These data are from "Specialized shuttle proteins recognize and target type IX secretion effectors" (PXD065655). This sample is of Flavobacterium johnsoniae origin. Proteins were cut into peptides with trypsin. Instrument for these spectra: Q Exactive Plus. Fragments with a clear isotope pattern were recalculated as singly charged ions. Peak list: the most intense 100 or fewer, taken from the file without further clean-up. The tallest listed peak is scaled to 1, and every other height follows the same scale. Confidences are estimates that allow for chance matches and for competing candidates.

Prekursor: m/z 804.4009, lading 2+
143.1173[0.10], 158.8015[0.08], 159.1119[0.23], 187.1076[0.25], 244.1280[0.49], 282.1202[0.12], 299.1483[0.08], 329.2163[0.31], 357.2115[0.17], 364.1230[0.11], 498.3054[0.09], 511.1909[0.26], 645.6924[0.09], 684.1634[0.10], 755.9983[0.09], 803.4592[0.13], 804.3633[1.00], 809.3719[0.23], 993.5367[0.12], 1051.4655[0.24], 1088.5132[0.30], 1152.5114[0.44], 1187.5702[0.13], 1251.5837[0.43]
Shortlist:
1. SVGIVTNQTGIM(+15.99)EDK (strong, 90%)
Mods: oxidation on M12
Formula: C66H114N18O26S
Monoisotopic mass: 1606.7872 Da
Precursor mass error: +0.0 ppm
Cleavages seen: 6 of 14
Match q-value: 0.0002
Taxon: Flavobacterium johnsoniae
Measured neutral mass: 1606.787 Da
Identified fragments: [(159.11, "a2"), (187.11, "b2"), (244.13, "b3"), (329.22, "a4"), (357.21, "b4"), (809.37, "y7"), (1051.47, "y9"), (1088.51, "y10-64"), (1152.51, "y10"), (1251.58, "y11")]